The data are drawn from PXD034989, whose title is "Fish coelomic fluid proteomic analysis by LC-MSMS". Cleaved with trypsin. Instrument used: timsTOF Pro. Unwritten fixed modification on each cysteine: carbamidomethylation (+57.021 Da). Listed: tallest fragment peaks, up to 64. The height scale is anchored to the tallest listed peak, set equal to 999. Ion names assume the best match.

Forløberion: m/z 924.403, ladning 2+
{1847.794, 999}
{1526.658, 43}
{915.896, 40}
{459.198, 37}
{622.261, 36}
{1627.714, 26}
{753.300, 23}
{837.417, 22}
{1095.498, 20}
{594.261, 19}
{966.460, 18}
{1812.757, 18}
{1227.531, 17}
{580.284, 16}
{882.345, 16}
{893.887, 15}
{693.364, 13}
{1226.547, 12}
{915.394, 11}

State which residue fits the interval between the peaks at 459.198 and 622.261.
The spacing comes out at 163.063. That corresponds to tyrosine (Y), residue mass 163.063.

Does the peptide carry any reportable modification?
No, none.

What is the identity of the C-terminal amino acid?
R, arginine.

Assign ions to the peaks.
y5 = 580.284; y6 +L = 693.364; y8 +GS = 837.417; y9 +E = 966.460; y10 +E = 1095.498; y11 +M = 1226.547; y13 +HY = 1526.658; y14 +T = 1627.714; b4 = 459.198; b5 +Y = 622.261; b6 +M = 753.300; b7 +E = 882.345; a5 = 594.261; parent-H2O++ = 915.394; parent-NH3++ = 915.896; parent = 1847.794

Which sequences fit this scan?
YGTHYMEEGSLGGQYR - 99%

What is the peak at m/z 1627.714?
Ion: y14. m/z: 1627.714. Corresponds to the last 14 residues (THYMEEGSLGGQYR), charge 1+.

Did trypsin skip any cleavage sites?
None were missed.

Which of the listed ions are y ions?
y5, y6, y8, y9, y10, y11, y13 and y14.

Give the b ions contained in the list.
b4, b5, b6 and b7.